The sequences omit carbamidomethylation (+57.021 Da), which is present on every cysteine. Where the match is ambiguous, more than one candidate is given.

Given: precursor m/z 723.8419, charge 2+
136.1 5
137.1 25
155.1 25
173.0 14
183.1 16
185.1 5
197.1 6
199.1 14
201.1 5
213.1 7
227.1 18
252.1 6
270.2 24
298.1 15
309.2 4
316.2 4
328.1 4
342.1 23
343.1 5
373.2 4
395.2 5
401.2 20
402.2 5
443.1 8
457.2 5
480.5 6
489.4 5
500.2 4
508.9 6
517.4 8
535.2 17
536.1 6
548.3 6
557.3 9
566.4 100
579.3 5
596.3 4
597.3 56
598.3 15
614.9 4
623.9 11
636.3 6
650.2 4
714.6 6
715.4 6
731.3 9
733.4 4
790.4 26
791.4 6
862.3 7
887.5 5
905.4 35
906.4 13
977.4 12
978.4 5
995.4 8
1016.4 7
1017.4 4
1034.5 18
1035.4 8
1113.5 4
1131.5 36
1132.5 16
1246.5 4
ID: EADPEDGK(+8.01)PVMDK(+8.01)
Posterior probability: 0.99
Molecular formula: C47[13C]12H95N11[15N]4O24S | Error: +0.9 ppm | Explained intensity: 70% | Backbone bonds with an ion: 11 of 12 | Species: Homo sapiens | Observed mass: 1445.669 Da
Peaks accounted for:
566.4,y10++
597.3,y5
1131.5,y10
905.4,y8
790.4,y7
137.1,y1-H2O
155.1,y1
270.2,y2
401.2,y3
1034.5,y9
183.1,b2-H2O
1132.5,y10 isotope
298.1,b3-H2O
598.3,y5 isotope
173.0,a2
906.4,y8 isotope
623.9,y11++
557.3,y10-H2O++
1035.4,y9 isotope
1016.4,y9-H2O
252.1,y2-H2O
791.4,y7 isotope
887.5,y8-H2O
395.2,b4-H2O
201.1,b2
579.3,y5-H2O
402.2,y3 isotope
316.2,b3
1113.5,y10-H2O
500.2,y4
733.4,y6
1246.5,y11

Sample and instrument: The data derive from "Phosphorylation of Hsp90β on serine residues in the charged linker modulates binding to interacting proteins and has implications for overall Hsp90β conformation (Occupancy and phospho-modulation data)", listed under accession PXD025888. Species sampled: Homo sapiens. MS used: Orbitrap Fusion. Fragment tolerance: 0.5 m/z.